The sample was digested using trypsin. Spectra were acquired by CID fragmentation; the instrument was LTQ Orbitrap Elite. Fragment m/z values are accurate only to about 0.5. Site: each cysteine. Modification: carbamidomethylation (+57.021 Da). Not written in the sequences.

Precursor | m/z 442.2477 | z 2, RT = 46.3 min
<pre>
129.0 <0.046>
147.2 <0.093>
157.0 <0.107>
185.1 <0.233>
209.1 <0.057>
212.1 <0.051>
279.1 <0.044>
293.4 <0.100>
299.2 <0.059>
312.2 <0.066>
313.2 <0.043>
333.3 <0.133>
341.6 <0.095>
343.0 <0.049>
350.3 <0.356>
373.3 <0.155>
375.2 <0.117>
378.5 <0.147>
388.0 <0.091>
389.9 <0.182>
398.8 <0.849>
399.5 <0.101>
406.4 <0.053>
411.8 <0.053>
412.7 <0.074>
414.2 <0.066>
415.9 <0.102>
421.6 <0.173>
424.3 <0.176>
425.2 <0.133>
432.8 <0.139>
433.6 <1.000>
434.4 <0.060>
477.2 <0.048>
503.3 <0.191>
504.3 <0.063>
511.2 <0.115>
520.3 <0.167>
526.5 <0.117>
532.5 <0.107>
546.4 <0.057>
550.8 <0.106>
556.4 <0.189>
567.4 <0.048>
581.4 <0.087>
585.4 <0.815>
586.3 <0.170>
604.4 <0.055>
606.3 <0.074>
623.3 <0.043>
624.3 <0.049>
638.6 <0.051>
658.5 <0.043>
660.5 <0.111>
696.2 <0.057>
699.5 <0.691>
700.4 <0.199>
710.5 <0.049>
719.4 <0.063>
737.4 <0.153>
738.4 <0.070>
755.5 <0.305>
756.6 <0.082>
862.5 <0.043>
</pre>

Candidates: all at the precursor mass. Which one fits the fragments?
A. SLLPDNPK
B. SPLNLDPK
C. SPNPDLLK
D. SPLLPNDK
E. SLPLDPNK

Candidate C. Matched b and y ions stand at 4 for A, 9 for B, 12 for C, 8 for D and 7 for E.

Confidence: very strong
Ions assigned:
y1: 147.2
y3: 373.3
y5: 585.4
y5^2: 293.4
y6: 699.5
y6^2: 350.3
y7^2: 398.8
b2: 185.1
b3: 299.2
b5: 511.2
b6: 624.3
b7: 737.4
y1-H2O: 129.0
y5-H2O: 567.4
b6-H2O: 606.3
b7-H2O: 719.4
a2: 157.0
parent-H2O^2: 433.6
y5 13C: 586.3
y6 13C: 700.4
b7 13C: 738.4